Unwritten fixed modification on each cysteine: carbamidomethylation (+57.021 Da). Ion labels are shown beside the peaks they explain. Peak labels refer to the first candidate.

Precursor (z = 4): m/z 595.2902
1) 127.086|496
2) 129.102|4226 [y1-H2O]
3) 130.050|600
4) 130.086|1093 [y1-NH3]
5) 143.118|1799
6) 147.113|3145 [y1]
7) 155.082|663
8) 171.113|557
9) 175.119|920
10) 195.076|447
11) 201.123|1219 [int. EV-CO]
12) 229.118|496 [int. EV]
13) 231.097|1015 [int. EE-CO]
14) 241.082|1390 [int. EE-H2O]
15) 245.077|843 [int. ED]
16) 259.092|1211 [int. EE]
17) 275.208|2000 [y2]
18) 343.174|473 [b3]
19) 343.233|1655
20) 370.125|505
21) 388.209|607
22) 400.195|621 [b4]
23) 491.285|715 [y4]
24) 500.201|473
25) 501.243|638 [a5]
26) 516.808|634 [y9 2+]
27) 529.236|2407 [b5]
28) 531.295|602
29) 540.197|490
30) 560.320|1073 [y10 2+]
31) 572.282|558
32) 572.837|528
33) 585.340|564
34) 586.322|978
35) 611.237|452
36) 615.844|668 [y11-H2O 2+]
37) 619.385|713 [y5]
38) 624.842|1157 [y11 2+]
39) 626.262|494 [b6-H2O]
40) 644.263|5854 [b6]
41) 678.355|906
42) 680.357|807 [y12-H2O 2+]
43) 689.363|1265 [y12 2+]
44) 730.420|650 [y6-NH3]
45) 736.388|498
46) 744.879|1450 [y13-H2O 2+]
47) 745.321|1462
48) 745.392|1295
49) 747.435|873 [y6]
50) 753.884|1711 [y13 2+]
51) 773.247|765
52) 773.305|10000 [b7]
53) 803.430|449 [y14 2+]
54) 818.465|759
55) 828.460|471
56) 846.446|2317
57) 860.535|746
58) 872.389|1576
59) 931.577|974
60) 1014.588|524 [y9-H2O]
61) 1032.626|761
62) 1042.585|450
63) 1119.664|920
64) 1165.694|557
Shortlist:
- RGEGEDEVEEESTALQKTDKK - confident
Modifications: none; Formula: C96H160N28O42; Theoretical neutral mass: 2377.1245 Da; Precursor error: +3.0 ppm; Protein: Remodeling and spacing factor 1 (RSF1, Q96T23); Species: Homo sapiens

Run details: The sample derives from Homo sapiens. The sample: clinical group: histologically normal; time: fetal; material: gut; extract: basic reversed-phase peptide fractionation; method: basic reversed-phase fractionation, LTQ Orbitrap Elite; fraction: 03. The proteins were cleaved with trypsin. Fragmented using HCD.